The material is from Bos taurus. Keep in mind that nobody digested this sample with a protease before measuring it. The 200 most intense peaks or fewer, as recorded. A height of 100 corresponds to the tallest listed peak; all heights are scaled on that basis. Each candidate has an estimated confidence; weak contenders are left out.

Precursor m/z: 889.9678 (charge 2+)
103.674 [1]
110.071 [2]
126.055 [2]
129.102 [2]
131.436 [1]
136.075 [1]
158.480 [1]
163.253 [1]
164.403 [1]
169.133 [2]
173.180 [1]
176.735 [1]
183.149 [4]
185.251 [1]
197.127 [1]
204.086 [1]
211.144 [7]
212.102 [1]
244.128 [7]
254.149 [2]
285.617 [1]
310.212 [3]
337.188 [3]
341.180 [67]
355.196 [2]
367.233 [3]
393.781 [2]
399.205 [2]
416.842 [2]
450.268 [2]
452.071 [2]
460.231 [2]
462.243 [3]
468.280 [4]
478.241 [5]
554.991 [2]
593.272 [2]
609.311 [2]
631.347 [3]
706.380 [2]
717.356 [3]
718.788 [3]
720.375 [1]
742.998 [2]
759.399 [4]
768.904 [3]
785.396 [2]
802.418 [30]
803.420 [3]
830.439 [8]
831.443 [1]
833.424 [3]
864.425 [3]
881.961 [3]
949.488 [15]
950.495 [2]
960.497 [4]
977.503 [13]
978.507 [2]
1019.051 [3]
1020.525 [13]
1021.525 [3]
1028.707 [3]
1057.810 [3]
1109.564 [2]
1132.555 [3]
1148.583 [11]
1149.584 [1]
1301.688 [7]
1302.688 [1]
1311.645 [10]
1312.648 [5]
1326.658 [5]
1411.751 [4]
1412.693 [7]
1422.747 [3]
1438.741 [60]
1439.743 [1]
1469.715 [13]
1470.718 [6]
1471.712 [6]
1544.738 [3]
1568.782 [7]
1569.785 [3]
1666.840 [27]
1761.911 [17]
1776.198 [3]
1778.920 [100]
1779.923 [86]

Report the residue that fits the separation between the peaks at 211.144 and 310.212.
The residue matching the gap of 99.068 is valine (V), residue mass 99.068.

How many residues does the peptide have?
Peptide length = 16 residues.

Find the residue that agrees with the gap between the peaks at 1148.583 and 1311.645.
The interval measures 163.062 and matches tyrosine (Y), residue mass 163.063.

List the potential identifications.
1. LPVGTYQAFPNIHPPQ: 99%

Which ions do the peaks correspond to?
110.071 -> immonium H, 136.075 -> immonium Y, 169.133 -> int. PV-CO, 183.149 -> a2, 197.127 -> int. PV, 211.144 -> b2, 212.102 -> int. PN, 244.128 -> y2, 254.149 -> int. PVG, 310.212 -> b3, 341.180 -> y3, 355.196 -> int. PVGT, 367.233 -> b4, 450.268 -> b5-H2O, 460.231 -> y4-H2O, 462.243 -> int. PNIH, 468.280 -> b5, 478.241 -> y4, 631.347 -> b6, 759.399 -> b7, 785.396 -> y7-NH3, 802.418 -> y7, 803.420 -> y7 isotope, 830.439 -> b8, 831.443 -> b8 isotope, 833.424 -> y15 2+, 949.488 -> y8, 950.495 -> y8 isotope, 977.503 -> b9, 978.507 -> b9 isotope, 1020.525 -> y9, 1021.525 -> y9 isotope, 1148.583 -> y10, 1149.584 -> y10 isotope, 1301.688 -> b12, 1302.688 -> b12 isotope, 1311.645 -> y11, 1312.648 -> y11 isotope, 1412.693 -> y12, 1438.741 -> b13, 1439.743 -> b13 isotope, 1469.715 -> y13, 1470.718 -> y13 isotope, 1471.712 -> y13 2nd isotope, 1568.782 -> y14, 1569.785 -> y14 isotope, 1778.920 -> prec, 1779.923 -> prec isotope